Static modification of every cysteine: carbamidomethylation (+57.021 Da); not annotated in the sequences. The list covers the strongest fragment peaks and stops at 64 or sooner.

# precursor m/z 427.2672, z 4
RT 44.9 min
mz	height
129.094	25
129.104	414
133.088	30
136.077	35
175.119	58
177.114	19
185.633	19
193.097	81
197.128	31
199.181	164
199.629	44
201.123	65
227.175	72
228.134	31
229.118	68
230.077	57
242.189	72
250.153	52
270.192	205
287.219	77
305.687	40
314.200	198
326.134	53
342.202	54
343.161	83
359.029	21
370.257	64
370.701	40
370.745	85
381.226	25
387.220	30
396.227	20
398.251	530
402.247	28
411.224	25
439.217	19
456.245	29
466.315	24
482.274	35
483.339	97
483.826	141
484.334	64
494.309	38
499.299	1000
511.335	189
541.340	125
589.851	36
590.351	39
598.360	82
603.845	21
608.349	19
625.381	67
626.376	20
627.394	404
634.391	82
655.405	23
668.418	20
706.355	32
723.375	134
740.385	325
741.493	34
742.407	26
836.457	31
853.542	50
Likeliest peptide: RLQLNDLLIKPVQR (99%)
Modifications: none
Precursor mass error: +2.0 ppm
Intensity explained: 73%
Backbone bonds with an ion: 10 of 13
From protein: Rho guanine nucleotide exchange factor 25 (ARHGEF25, Q86VW2)
Protein positions: 281-294
Species: Homo sapiens
Order not shown by the fragments: R1-L2, V12-Q13
Assigned peaks: 175.119 (y1); 197.128 (PV internal); 199.181 (LL-28 internal); 199.629 (b3^2+); 201.123 (DL-28 internal); 227.175 (LL internal); 228.134 (LN internal); 229.118 (DL internal); 230.077 (ND internal); 242.189 (IK internal); 250.153 (y4^2+); 270.192 (b2); 305.687 (y5-17^2+); 314.200 (y5^2+); 342.202 (DLL internal); 343.161 (LND internal); 370.257 (a3); 370.745 (y6^2+); 381.226 (b3-17); 398.251 (b3); 402.247 (y3); 456.245 (LNDL internal); 482.274 (y4-17); 483.339 (a4); 483.826 (y8^2+); 494.309 (b4-17); 499.299 (y4); 511.335 (b4); 541.340 (y9^2+); 589.851 (y10-17^2+); 590.351 (y10-17^2+ iso1); 598.360 (y10^2+); 608.349 (b5-17); 625.381 (b5); 627.394 (y5); 723.375 (b6-17); 836.457 (b7-17)

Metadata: The sample analysed here came from Homo sapiens. Acquired with HCD fragmentation.